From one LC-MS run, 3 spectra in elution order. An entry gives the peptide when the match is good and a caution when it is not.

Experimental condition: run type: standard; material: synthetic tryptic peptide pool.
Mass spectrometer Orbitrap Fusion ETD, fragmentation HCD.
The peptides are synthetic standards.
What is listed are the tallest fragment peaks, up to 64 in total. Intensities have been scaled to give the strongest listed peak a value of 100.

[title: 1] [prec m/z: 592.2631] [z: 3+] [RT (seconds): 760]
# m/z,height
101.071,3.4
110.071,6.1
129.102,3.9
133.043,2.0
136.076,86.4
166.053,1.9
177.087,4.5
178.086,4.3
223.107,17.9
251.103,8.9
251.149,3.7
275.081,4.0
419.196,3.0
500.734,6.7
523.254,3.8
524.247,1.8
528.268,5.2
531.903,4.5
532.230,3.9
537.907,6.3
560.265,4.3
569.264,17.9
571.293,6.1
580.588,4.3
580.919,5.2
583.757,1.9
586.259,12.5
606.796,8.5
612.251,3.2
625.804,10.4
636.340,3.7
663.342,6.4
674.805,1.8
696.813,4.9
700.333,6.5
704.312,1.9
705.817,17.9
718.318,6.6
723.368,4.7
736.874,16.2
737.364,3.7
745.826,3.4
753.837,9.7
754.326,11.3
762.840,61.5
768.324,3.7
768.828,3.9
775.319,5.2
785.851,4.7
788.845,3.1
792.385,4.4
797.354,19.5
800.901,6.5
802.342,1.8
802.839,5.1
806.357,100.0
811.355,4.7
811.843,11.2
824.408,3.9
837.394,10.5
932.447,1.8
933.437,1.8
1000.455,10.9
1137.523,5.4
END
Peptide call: YSNC[Carbamidomethyl]LHYHERTHTG
Confidence: very strong
Identified fragments:
immonium H	110.07
immonium C(cam)	133.04
immonium Y	136.08
y2	177.09
a2	223.11
b2	251.10
int. LH	251.15
int. NC[Carbamidomethyl]	275.08
y7^2	419.20
y8^2	500.73
y13^3	537.91
y9-H2O^2	560.27
y9^2	569.26
y5	571.29
precursor-H2O^3	586.26
y10^2	625.80
y11-H2O^2	696.81
y6	700.33
y11^2	705.82
y12-H2O^2	753.84
y12-NH3^2	754.33
y12^2	762.84
b6	775.32
y13-H2O^2	797.35
y13^2	806.36
y7	837.39
y8	1000.46
y9	1137.52

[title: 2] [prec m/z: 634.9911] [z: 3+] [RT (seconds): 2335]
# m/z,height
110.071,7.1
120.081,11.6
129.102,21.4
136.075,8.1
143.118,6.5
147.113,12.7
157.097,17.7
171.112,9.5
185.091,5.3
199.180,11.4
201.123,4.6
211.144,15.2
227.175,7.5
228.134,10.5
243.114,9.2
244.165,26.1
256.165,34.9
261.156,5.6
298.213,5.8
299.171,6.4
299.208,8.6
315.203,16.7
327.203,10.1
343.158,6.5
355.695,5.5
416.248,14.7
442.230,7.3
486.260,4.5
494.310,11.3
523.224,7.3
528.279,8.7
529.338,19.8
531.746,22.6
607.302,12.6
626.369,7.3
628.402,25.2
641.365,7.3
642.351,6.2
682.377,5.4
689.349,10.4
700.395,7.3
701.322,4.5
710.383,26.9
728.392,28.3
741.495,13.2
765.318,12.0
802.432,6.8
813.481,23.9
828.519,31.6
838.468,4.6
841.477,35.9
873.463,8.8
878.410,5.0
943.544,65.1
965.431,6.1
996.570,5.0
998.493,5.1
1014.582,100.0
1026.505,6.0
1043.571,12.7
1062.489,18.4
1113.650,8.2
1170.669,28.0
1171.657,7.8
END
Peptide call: RELELSLPSLNQN[Deamidated]M[Oxidation]NK
Confidence: moderate
Could also be: RELELSLPSLN[Deamidated]QNM[Oxidation]NK [very weak]; RELELSLPSLNQNM[Oxidation]N[Deamidated]K [very weak]
Identified fragments (best match):
y1-H2O	129.10
y1	147.11
y2	261.16
b6-H2O^2	355.70
y4	523.22
b4	528.28
y9^2	531.75
b5	641.37
a6	700.40
y6-CH4SO	701.32
b6-H2O	710.38
b6	728.39
y6	765.32
a7	813.48
b7	841.48
y7	878.41
y8	965.43
y9-CH4SO	998.49
y9	1062.49

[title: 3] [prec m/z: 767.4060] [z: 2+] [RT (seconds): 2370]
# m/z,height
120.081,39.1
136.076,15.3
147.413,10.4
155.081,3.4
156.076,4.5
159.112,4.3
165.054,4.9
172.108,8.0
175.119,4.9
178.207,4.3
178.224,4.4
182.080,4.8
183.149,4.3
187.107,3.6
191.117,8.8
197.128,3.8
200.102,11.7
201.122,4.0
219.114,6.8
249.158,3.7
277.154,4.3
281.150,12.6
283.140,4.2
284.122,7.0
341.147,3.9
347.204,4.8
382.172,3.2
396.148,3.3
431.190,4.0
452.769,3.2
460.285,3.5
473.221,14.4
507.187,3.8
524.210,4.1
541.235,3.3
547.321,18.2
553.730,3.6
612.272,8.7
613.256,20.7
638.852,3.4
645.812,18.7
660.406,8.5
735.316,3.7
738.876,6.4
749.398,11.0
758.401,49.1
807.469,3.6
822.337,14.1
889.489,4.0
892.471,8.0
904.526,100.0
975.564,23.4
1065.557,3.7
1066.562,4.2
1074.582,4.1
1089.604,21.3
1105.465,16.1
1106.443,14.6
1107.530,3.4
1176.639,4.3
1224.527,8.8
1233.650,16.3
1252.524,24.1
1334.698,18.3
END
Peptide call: QATGSNAPFLSLTAR
Confidence: very strong
Identified fragments:
immonium F	120.08
a2	172.11
y1	175.12
b2	200.10
int. LS	201.12
b3-H2O	283.14
b3-NH3	284.12
b4-NH3	341.15
y3	347.20
y8^2	452.77
y4	460.29
b6-H2O	541.24
y5	547.32
b7-H2O	612.27
b7-NH3	613.26
y6	660.41
precursor-H2O^2	758.40
y7	807.47
y8	904.53
y9	975.56
y10	1089.60
y11	1176.64
y12	1233.65
y13	1334.70